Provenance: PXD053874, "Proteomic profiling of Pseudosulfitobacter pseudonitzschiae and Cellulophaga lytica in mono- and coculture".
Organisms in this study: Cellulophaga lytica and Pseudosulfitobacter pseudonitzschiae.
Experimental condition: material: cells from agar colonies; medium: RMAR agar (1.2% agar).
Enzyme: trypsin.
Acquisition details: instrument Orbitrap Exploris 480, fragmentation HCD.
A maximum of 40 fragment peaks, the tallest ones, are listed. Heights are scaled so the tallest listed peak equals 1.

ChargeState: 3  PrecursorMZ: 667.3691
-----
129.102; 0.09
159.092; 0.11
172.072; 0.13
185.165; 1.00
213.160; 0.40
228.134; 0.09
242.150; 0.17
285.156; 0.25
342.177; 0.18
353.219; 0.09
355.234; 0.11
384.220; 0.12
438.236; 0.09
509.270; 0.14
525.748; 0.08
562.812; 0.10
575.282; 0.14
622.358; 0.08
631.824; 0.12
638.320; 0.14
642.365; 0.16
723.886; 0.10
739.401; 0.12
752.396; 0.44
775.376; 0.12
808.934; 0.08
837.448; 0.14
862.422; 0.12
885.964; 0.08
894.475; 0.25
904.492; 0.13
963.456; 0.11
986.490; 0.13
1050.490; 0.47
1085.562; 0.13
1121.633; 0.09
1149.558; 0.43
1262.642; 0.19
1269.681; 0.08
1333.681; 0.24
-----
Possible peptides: {"VLNGLGIAIVSTSHGVM(ox)TSK": "99%"}
Molecular formula: C86H150N24O28S; Calculated mass: 1999.0772 Da; Mass error: +4.1 ppm; Matched intensity: 81%; Bond coverage: 12 of 19; Species: Cellulophaga lytica; Precursor neutral mass: 1999.085 Da
Assigned peaks: [(638.320, "y6"), (775.376, "y7"), (963.456, "y9"), (1050.490, "y10"), (525.748, "y10++"), (1149.558, "y11"), (575.282, "y11++"), (1262.642, "y12"), (631.824, "y12++"), (1333.681, "y13"), (723.886, "y14++"), (752.396, "y15++"), (808.934, "y16++"), (837.448, "y17++"), (894.475, "y18++"), (213.160, "b2"), (129.102, "y1-H2O"), (986.490, "y10-CH4SO"), (1085.562, "y11-CH4SO"), (1269.681, "y13-CH4SO"), (885.964, "y18-NH3++"), (185.165, "a2"), (172.072, "int(NG)"), (228.134, "int(LN)"), (242.150, "int(GIA)"), (285.156, "int(LNG)"), (342.177, "int(NGLG)"), (355.234, "int(LGIA)")]